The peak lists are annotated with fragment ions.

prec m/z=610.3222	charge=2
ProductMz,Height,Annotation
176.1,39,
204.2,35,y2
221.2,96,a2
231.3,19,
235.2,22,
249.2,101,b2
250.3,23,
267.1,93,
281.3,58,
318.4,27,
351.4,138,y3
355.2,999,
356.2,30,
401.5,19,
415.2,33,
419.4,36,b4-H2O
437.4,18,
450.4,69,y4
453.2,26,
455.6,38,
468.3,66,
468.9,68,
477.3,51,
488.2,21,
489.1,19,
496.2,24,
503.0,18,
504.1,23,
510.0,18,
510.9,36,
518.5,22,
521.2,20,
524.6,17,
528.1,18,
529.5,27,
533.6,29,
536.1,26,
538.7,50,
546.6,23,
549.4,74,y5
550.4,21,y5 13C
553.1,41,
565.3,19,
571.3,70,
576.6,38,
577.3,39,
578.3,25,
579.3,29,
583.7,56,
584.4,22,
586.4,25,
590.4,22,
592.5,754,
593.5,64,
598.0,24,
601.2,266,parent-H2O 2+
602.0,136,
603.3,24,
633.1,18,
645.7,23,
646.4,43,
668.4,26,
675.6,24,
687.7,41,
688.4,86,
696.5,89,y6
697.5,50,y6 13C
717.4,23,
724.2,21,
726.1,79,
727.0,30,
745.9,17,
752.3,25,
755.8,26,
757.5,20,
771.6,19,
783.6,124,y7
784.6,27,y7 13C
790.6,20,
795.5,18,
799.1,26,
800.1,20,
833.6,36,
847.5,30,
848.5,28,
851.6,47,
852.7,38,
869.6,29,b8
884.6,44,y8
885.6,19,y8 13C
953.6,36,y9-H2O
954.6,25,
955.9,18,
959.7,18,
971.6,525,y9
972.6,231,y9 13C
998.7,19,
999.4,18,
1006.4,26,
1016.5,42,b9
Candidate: FTSTSFVVFGK
Conf.: 0.99
Alternative assignments: none in contention
Formula: C59H86N12O16
Precursor error: +1.1 ppm
Backbone bonds with an ion: 8 of 10

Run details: Organisms in this study: Bathymodiolus thermophilus and Bathymodiolus azoricus. Protease used: trypsin. Expect fragment mass errors of up to 0.5 m/z.